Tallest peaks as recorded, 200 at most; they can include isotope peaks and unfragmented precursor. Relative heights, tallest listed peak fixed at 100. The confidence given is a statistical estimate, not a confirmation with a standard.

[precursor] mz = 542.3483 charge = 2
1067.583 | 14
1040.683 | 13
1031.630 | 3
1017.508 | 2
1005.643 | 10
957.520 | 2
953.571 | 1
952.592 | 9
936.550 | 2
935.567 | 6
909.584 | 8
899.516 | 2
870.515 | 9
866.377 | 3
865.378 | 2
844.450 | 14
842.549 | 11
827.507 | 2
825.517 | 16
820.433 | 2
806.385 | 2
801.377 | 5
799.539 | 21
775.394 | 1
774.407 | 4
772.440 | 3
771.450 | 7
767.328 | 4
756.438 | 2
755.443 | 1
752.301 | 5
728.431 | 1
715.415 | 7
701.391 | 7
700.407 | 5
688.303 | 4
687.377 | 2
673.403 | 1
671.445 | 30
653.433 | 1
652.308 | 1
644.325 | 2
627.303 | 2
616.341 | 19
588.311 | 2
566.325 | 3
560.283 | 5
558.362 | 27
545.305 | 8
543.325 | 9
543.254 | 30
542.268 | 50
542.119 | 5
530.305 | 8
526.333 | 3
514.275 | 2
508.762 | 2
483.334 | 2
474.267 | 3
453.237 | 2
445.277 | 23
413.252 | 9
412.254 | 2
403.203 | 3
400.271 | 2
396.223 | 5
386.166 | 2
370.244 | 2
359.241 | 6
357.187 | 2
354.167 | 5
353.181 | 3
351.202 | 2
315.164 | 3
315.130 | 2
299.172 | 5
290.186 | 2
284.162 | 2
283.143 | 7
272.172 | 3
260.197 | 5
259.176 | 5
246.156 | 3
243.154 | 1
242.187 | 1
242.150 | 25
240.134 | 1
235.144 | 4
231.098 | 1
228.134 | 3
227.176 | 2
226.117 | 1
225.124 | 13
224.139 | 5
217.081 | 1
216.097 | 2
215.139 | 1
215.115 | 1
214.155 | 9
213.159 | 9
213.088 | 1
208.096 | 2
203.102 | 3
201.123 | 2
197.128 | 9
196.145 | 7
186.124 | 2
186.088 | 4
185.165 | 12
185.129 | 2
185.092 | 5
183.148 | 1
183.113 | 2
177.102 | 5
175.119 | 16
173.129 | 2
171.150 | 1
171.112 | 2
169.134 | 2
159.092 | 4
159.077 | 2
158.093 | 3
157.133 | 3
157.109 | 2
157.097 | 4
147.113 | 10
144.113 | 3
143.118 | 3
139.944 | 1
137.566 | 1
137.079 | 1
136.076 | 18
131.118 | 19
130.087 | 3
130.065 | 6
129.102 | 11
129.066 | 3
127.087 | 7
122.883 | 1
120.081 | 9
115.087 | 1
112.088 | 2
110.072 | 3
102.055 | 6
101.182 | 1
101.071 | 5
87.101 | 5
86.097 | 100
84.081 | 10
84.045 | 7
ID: LQK[+43.0058]IIGQIK
ID confidence: 90%
Chemical formula: C49H90N14O13; Monoisotopic mass: 1082.6812 Da; Backbone bonds with an ion: 6 of 8; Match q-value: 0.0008; Neutral mass: 1082.682 Da
Fragment assignments: 147.113 y1, 260.197 y2, 445.277 y4, 558.362 y5, 671.445 y6, 842.549 y7, 242.150 b2, 413.252 b3, 526.333 b4, 129.102 y1-H2O, 130.087 y1-NH3, 242.187 y2-H2O, 370.244 y3-H2O, 825.517 y7-NH3, 953.571 y8-NH3, 224.139 b2-H2O, 225.124 b2-NH3, 396.223 b3-NH3, 214.155 a2, 299.172 internal-IGQ, 412.254 internal-IIGQ, 84.045 imm. Q-NH3, 84.081 imm. K-NH3, 86.097 imm. L/I, 101.071 imm. Q, 87.101 imm. L/I isotope, 243.154 b2 isotope

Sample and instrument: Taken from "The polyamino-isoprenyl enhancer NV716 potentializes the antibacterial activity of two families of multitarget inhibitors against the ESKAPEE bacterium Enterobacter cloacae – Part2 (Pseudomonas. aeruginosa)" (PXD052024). The sample was sourced from Pseudomonas aeruginosa BWHPSA046. Sample details: strain: PAO1; material: total cell lysate; extract: streptavidin enrichment of desthiobiotin-clicked proteins. The enzyme used for digestion was trypsin. Measured on Q Exactive Plus. Note that fragments of known charge are reported as if singly charged.